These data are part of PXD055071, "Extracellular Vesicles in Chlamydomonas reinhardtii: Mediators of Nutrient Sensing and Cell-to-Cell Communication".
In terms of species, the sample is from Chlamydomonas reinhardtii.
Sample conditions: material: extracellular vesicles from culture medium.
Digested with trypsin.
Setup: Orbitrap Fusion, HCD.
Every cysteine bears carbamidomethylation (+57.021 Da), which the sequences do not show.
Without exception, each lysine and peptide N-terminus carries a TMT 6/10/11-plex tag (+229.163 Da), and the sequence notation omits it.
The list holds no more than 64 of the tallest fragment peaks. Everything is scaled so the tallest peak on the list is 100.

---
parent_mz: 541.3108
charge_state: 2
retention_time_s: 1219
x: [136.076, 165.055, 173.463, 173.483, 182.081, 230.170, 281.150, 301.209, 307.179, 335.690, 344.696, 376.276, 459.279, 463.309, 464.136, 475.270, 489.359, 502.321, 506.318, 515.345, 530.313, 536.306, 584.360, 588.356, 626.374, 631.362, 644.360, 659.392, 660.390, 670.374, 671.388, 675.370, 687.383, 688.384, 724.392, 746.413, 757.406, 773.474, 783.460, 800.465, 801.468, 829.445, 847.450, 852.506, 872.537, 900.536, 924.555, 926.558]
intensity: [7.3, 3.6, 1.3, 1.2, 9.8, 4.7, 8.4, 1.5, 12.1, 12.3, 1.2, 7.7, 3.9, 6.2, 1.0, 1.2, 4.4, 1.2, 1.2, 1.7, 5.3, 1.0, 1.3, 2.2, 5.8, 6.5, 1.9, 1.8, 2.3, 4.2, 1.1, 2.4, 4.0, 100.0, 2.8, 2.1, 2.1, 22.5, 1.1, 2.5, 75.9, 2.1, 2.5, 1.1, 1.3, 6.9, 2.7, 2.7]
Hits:
  AGTATGLVY (99%)
PTMs: only the fixed ones
Theoretical neutral mass: 1080.6018 Da
Precursor mass error: +4.8 ppm
Explained intensity: 74%
Neutral mass: 1080.607 Da
Cleavage: one end was not made by the enzyme
Assignments: Y immonium (136.076) | y1 (182.081) | cleaved tag (230.170) | y2 (281.150) | b1 (301.209) | b3 (459.279) | a4 (502.321) | b4 (530.313) | b5 (631.362) | a6 (660.390) | b6-H2O (670.374) | b6 (688.384) | y7 (724.392) | a7 (773.474) | b7-H2O (783.460) | b7 (801.468) | a8 (872.537) | b8 (900.536)